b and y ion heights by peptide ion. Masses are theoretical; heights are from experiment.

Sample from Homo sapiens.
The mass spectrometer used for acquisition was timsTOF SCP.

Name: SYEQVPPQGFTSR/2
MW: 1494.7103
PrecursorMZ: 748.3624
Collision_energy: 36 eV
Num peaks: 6
363.199 86 y3
508.204 100 b4
567.289 81 y5
607.272 63 b5
792.400 41 y7
889.453 95 y8

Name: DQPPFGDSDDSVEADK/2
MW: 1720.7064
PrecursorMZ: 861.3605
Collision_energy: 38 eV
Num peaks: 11
244.093 61 b2
333.177 8 y3
341.146 65 b3
648.320 54 y6
757.315 46 b7
844.347 48 b8
965.406 41 y9
1080.433 48 y10
1137.454 100 y11
1381.575 76 y13
1478.628 44 y14

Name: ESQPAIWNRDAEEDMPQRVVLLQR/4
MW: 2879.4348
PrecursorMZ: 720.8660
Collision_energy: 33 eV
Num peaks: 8
345.140 84 b3
442.295 80 y7++
513.230 31 b5
529.346 57 y4
554.851 100 y9++
620.371 70 y10++
742.406 15 y12++
842.446 62 y14++

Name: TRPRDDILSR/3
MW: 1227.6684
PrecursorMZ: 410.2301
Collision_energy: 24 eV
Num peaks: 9
313.672 30 b5++
371.186 64 b6++
375.235 62 y3
427.728 61 b7++
484.270 30 b8++
486.267 100 y8++
488.319 26 y4
603.346 39 y5
718.373 30 y6

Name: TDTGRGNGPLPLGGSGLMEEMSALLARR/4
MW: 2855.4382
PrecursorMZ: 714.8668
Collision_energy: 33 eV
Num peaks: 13
428.699 68 b9++
515.341 40 y4
533.767 63 b11++
590.309 56 b12++
759.338 27 b8
810.913 36 y15++
839.424 27 y16++
856.391 27 b9
895.966 61 y17++
944.493 100 y18++
969.475 29 b10
970.463 43 b20++
1001.035 38 y19++

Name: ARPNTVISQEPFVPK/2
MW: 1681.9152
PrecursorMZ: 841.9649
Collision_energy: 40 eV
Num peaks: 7
244.166 40 y2
343.234 60 y3
439.241 59 b4
587.355 100 y5
639.357 30 b6
752.441 33 b7
931.488 69 y8

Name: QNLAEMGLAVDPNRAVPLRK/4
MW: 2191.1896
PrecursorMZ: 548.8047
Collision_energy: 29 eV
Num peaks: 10
356.193 52 b3
513.351 49 y4
525.830 79 y9++
556.273 40 b5
583.344 61 y10++
632.878 77 y11++
668.396 100 y12++
744.334 48 b7
753.449 78 y14++
857.419 15 b8

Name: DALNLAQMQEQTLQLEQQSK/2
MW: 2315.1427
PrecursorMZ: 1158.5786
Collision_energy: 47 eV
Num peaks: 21
362.203 65 y3
414.198 44 b4
490.262 100 y4
527.282 85 b5
598.320 76 b6
619.305 75 y5
726.378 60 b7
732.389 26 y6
857.419 64 b8
860.447 31 y7
973.531 37 y8
985.477 13 b9
1074.579 39 y9
1114.520 26 b10
1202.638 50 y10
1242.578 27 b11
1331.680 23 y11
1343.626 28 b12
1459.739 9 y12
1584.769 24 b14
1590.779 40 y13